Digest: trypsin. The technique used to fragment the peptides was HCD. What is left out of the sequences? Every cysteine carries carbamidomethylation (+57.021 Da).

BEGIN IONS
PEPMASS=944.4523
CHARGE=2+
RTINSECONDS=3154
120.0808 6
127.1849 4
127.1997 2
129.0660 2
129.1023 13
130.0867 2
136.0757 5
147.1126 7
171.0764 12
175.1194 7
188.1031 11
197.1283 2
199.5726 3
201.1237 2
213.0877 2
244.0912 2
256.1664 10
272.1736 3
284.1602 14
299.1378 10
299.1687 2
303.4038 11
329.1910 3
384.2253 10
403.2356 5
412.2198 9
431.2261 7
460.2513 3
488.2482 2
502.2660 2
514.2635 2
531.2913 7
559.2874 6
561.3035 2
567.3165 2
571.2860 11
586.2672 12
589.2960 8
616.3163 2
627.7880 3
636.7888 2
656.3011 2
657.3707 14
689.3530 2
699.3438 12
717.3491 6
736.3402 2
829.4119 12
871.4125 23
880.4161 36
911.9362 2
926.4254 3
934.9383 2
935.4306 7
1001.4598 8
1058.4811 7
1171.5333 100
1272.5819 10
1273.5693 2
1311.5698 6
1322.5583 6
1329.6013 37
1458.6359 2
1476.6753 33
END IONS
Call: GAP[+15.9949]GIFGTP[+15.9949]GGDGDSGLAGPR
Reliability: 75%
Could also be: none
Measured neutral mass: 1886.890 Da
Peak annotations: 1171.5333 = y(13); 1329.6013 = y(15); 880.4161 = y(19)(2+); 1476.6753 = y(16); 871.4125 = y(19)-H2O(2+); 657.3707 = y(7); 284.1602 = int P[+15.9949]GI; 586.2672 = y(13)(2+); 829.4119 = y(9); 699.3438 = b(8)-H2O; 171.0764 = int P[+15.9949]G; 299.1378 = b(4); 1272.5819 = y(14); 384.2253 = a(5); 412.2198 = b(5); 589.2960 = int P[+15.9949]GIFGT; 1001.4598 = y(11); 431.2261 = int P[+15.9949]GIF; 935.4306 = precursor-H2O(2+); 531.2913 = a(6); 1058.4811 = y(12); 175.1194 = y(1); 717.3491 = b(8); 120.0808 = imm F; 559.2874 = b(6); 1311.5698 = y(15)-H2O; 627.7880 = y(14)-H2O(2+); 926.4254 = b(11)-H2O; 329.1910 = y(3); 272.1736 = y(2); 129.0660 = b(2); 1458.6359 = y(16)-H2O; 299.1687 = int GLAG; 636.7888 = y(14)(2+); 488.2482 = int P[+15.9949]GIFG; 616.3163 = b(7); 656.3011 = y(15)-H2O(2+)